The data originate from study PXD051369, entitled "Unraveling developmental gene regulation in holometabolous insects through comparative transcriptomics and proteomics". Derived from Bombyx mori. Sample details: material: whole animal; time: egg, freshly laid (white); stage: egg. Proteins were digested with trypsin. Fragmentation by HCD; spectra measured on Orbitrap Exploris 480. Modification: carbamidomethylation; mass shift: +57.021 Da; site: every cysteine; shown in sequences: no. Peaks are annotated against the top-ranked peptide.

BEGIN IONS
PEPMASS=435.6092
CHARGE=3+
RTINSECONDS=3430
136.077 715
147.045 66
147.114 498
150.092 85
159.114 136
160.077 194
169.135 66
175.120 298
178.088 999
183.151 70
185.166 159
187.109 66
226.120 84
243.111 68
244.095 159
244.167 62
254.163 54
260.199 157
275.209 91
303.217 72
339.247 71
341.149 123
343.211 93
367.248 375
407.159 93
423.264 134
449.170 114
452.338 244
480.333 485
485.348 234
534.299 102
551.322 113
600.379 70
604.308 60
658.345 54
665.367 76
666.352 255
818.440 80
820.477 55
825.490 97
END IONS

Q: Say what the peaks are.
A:
- y(1), 147.114
- b(3)-H2O^2, 175.120
- b(2), 254.163
- y(2), 275.209
- int PQD, 341.149
- b(3), 367.248
- a(4), 452.338
- b(4), 480.333
- y(4), 485.348
- y(5), 600.379
- b(7), 820.477
- y(7), 825.490

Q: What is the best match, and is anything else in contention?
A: RPLLPQDPLKK
Confidence: firm, 99%
Competing matches: none

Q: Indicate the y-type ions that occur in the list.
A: y1, y2, y4, y5 and y7.

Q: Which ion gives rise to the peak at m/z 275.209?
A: It is y(2) at m/z 275.209: the last 2 residues (KK), charge 1+.

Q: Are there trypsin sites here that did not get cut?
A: Yes; the enzyme missed 1, after K10.

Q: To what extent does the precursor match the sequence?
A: Error +6.2 ppm vs. calculated m/z 435.6065.